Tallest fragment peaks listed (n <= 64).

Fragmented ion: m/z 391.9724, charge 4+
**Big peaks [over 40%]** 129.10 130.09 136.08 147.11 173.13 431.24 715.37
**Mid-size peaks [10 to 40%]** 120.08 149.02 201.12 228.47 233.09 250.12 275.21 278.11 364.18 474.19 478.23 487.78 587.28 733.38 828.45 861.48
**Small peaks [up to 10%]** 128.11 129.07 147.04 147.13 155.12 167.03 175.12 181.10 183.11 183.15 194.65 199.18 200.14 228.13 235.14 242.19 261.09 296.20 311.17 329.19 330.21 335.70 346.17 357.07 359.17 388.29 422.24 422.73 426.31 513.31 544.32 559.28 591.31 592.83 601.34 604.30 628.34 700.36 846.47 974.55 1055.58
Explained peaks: y1 +K (147.11); y2 +K (275.21); y3 +L (388.29); y3++ (194.65); y5++ +RD (330.21); y7 +SD (861.48); y7++ (431.24); y8 +L (974.55); y8++ (487.78); y9++ +L (544.32); y10++ +N (601.34); b2 +TV (201.12); b3 +Y (364.18); b4 +N (478.23); b5 +L (591.31); y1-H2O (129.10); y1-NH3 (130.09); y7-H2O++ (422.24); y7-NH3++ (422.73); y10-NH3++ (592.83); b2-H2O (183.11); b3-H2O (346.17); a2 (173.13); int(NL-CO) (200.14); int(NL) (228.13); int(LK) (242.19); int(YN-CO) (250.12); int(YN) (278.11); int(SDR) (359.17); int(SDRD) (474.19); int(RDLK) (513.31); Imm-Y (136.08)
Sequence: TVYNLLSDRDLKK (99%)
PTMs: none
Cleavages seen: 9 of 12
Protein: E3 ubiquitin-protein ligase RAD18 (RAD18, Q9NS91)
Protein positions: 246-258
Neutral mass: 1563.860 Da

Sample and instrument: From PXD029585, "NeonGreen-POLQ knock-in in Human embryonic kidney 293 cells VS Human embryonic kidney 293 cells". The sample under study is from Homo sapiens. Sample details: strain: HEK-293T; material: nuclear extract; extract: mNeonGreen-Trap immunoprecipitation. The digesting enzyme was trypsin. Spectra from Orbitrap Exploris 480, fragmentation method HCD.